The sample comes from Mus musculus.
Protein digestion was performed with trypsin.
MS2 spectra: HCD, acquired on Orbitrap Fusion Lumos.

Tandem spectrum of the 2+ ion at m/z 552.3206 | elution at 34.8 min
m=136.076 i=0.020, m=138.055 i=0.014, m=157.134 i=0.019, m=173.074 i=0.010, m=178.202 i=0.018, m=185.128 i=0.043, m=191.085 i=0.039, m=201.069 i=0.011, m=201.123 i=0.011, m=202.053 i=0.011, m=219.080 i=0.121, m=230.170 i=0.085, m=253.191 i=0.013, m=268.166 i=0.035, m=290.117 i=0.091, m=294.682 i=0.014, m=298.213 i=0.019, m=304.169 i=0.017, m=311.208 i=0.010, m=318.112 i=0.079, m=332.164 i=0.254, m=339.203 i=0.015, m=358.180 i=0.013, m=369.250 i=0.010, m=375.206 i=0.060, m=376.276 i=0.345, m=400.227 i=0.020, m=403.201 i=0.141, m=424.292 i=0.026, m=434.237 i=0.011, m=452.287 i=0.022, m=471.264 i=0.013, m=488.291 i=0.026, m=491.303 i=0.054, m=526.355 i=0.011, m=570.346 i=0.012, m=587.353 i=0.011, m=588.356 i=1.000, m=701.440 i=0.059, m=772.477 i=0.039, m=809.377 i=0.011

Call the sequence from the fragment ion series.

The 2+ precursor ion, m/z 552.3206, has neutral mass 1102.627 Da.

y ladder (C-terminus first), start = water + proton (19.018):
y1 376.276: +357.258 = K(+229.16)
y2 491.303: +115.027 = D
y3 588.356: +97.053 = P
y4 701.440: +113.084 = L/I
y5 772.477: +71.037 = A
Mass difference, last y ion to MH+: 331.16 = an open gap

b ions: N-terminus first, starting mass one proton (1.007):
b2 185.128: +184.121 = a mass that would fit A + L/I
b3 332.164: +147.036 = M(+15.99)
b4 403.201: +71.037 = A

Sequence with mass gaps: [gap 184.121]M(ox)ALPDK(tmt). Leu and Ile weigh the same, so both are written L.

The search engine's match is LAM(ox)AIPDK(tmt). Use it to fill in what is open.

The gap of 184.121 is LA, calculated 184.121.
The whole peptide comes to 1102.626 Da, against 1102.627 measured.

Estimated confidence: confident
Peak assignments: [(588.356, "y(3)"), (376.276, "y(1)"), (332.164, "b(3)"), (403.201, "b(4)"), (219.080, "int. AM(ox)"), (290.117, "int. AM(ox)A"), (230.170, "tag ion"), (375.206, "a(4)"), (701.440, "y(4)"), (491.303, "y(2)"), (185.128, "b(2)"), (772.477, "y(5)"), (191.085, "int. AM(ox)-CO"), (268.166, "b(3)-CH4SO"), (452.287, "b(5)-CH4SO"), (157.134, "a(2)"), (304.169, "a(3)"), (339.203, "b(4)-CH4SO"), (570.346, "y(3)-H2O")]